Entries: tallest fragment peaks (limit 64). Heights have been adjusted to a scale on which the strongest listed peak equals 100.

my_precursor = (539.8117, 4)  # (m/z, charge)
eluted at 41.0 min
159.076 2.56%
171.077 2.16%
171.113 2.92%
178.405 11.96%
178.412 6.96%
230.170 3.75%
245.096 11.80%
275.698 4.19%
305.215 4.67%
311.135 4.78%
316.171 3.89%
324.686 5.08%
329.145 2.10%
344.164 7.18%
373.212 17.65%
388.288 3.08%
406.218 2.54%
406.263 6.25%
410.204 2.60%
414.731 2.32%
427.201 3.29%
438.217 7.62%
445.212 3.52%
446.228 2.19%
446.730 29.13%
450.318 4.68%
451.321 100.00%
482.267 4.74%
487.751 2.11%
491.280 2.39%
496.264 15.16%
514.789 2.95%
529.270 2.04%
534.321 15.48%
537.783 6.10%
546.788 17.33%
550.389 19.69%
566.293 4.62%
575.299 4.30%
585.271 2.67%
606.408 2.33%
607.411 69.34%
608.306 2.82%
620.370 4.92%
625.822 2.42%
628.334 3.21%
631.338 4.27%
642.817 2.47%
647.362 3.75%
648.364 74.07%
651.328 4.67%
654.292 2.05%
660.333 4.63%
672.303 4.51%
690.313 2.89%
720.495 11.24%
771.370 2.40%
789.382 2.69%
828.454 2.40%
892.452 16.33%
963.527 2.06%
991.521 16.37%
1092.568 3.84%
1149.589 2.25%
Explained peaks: 451.321 y1 +K[TMTpro]; 550.389 y2 +V; 275.698 y2²⁺; 607.411 y3 +G; 720.495 y4 +L; 406.263 b1 +[TMTpro]-T; 534.321 b2 +Q; 648.364 b3 +N; 892.452 b5 +PM[Oxidation]; 991.521 b6 +V; 1092.568 b7 +T; 1149.589 b8 +G; 631.338 b3-NH3; 828.454 b5-CH4SO; 620.370 a3; 963.527 a6; 159.076 int TG; 171.113 int LG; 245.096 int PM[Oxidation]; 344.164 int PM[Oxidation]V; 445.212 int PM[Oxidation]VT; 305.215 intact tag
What it could be:
1) [TMTpro]-TQNPM[Oxidation]VTGTSVLGVK[TMTpro]	99%
Elemental formula: C81[13C]14H164N20[15N]4O29S
Share of listed intensity explained: 64%
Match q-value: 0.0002
Source protein: Proteasome subunit beta type-4 (PSMB4, P28070)
Protein's organism: Homo sapiens

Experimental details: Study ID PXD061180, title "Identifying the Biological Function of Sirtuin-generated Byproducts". Species sampled: Homo sapiens. Sample details: strain: HCT116; material: cell lysate; extract: soluble fraction after 48-58 °C heat gradient; multiplexed treatments: water control, O-acetyl-ADP-ribose, ADP-ribose, nicotinamide, NAD, AMP (1 mM each). The digestion used trypsin. The mass spectrometer used was Orbitrap Fusion Lumos, with HCD as the fragmentation method.